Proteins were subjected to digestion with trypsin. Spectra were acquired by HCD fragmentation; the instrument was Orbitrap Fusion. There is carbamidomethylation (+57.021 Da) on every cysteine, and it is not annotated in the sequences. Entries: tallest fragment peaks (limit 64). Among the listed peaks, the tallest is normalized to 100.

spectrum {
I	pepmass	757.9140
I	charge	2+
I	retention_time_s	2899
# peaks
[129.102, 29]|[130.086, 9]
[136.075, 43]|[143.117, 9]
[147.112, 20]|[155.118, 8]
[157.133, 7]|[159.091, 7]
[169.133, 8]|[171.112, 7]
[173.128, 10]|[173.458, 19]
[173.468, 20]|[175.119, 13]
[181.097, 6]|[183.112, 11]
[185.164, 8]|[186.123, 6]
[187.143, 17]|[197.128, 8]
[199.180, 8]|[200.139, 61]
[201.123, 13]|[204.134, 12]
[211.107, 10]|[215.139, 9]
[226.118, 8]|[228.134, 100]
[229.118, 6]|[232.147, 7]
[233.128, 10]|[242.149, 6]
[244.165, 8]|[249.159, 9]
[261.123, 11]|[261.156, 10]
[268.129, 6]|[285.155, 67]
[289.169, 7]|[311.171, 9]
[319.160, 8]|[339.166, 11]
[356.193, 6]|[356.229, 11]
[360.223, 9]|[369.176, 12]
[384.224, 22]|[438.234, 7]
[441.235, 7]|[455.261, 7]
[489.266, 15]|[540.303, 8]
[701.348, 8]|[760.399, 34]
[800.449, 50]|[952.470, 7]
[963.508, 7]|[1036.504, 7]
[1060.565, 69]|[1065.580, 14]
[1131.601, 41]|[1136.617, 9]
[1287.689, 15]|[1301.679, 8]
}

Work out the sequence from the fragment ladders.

Since the precursor at m/z 757.9140 has charge 2+, its neutral mass is 1513.813 Da.

The y series goes from the C-terminus, and its starting value is water plus a proton (19.018):
y1 147.112: +128.094 = K
y2 204.134: +57.022 = G
y3 261.156: +57.022 = G
y4 360.223: +99.067 = V
y5 489.266: +129.043 = E
y 800.449: +311.183 = an open gap
y 963.508: +163.059 = Y
y 1060.565: +97.057 = P
y 1131.601: +71.036 = A
y 1287.689: +156.088 = a gap that fits R, or G + V (order open)
Between the last y ion and the whole peptide (MH+): 227.13 = a gap that fits A + R, or L/I + N, or Q + V (order open)

From a start of one proton (1.007), the b ions read from the N-terminal end:
b2 228.134: +227.127 = a gap that fits A + R, or L/I + N, or Q + V (order open)
b3 285.155: +57.021 = G
b4 384.224: +99.069 = V
b5 455.261: +71.037 = A

Sequence with mass gaps: {227.127}GVAPY{311.183}EVGGK.

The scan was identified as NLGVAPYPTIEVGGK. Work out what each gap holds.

227.127: NL, 227.127 by calculation
311.183: PTI, 311.185 by calculation
The peptide's calculated mass is 1513.814 Da.

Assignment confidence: firm, 99%
Ions assigned: 147.112 = y1; 204.134 = y2; 261.156 = y3; 360.223 = y4; 489.266 = y5; 800.449 = y8; 963.508 = y9; 1060.565 = y10; 1131.601 = y11; 1287.689 = y13; 228.134 = b2; 285.155 = b3; 384.224 = b4; 455.261 = b5; 129.102 = y1-18; 130.086 = y1-17; 186.123 = y2-18; 211.107 = b2-17; 268.129 = b3-17; 438.234 = b5-17; 200.139 = a2; 356.229 = a4; 143.117 = LG-28 internal; 171.112 = LG internal; 187.143 = TI-28 internal; 197.128 = TI-18 internal; 201.123 = EV-28 internal; 215.139 = TI internal; 229.118 = EV internal; 233.128 = PY-28 internal; 261.123 = PY internal; 441.235 = PTIE internal; 540.303 = PTIEV internal; 701.348 = PYPTIE internal; 136.075 = immonium Y